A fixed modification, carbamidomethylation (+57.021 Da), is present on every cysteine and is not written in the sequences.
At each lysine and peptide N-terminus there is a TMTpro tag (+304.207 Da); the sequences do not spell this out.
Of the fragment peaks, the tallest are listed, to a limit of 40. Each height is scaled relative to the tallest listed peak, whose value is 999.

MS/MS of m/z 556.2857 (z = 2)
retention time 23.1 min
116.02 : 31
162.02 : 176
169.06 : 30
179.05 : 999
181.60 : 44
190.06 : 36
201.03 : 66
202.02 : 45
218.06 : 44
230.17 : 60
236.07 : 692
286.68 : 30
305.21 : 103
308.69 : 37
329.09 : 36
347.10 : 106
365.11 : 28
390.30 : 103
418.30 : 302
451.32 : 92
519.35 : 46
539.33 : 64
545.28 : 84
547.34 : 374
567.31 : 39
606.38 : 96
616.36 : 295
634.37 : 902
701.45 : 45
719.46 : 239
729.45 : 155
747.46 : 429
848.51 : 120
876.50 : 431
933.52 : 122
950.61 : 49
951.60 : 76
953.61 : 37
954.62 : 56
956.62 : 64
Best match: LESLEGC - very strong
Calculated mass: 1110.5552 Da | Mass error: +1.5 ppm | Explained intensity: 82% | Backbone bonds with an ion: 6 of 6 | Observed mass: 1110.557 Da | Cleavage: one end was not made by the enzyme | Order not shown by the fragments: none
Marked peaks:
116.02 : 31 "n/a"
162.02 : 176 "n/a"
169.06 : 30 "n/a"
179.05 : 999 "y1"
181.60 : 44 "n/a"
190.06 : 36 "n/a"
201.03 : 66 "n/a"
202.02 : 45 "n/a"
218.06 : 44 "y2-H2O"
230.17 : 60 "n/a"
236.07 : 692 "y2"
286.68 : 30 "n/a"
305.21 : 103 "cleaved tag"
308.69 : 37 "n/a"
329.09 : 36 "n/a"
347.10 : 106 "y3-H2O"
365.11 : 28 "y3"
390.30 : 103 "a1"
418.30 : 302 "b1"
451.32 : 92 "n/a"
519.35 : 46 "a2"
539.33 : 64 "n/a"
545.28 : 84 "n/a"
547.34 : 374 "b2"
567.31 : 39 "n/a"
606.38 : 96 "a3"
616.36 : 295 "b3-H2O"
634.37 : 902 "b3"
701.45 : 45 "n/a"
719.46 : 239 "a4"
729.45 : 155 "b4-H2O"
747.46 : 429 "b4"
848.51 : 120 "a5"
876.50 : 431 "b5"
933.52 : 122 "b6"
950.61 : 49 "n/a"
951.60 : 76 "n/a"
953.61 : 37 "n/a"
954.62 : 56 "n/a"
956.62 : 64 "n/a"

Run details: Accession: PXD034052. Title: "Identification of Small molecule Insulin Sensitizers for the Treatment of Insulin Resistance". The sample comes from Mus musculus. Sample conditions: multiplex: pooled TMTpro-16plex channels of mixed experimental conditions. The sample was digested using trypsin. The instrument in this experiment was Orbitrap Eclipse; ions were fragmented by HCD.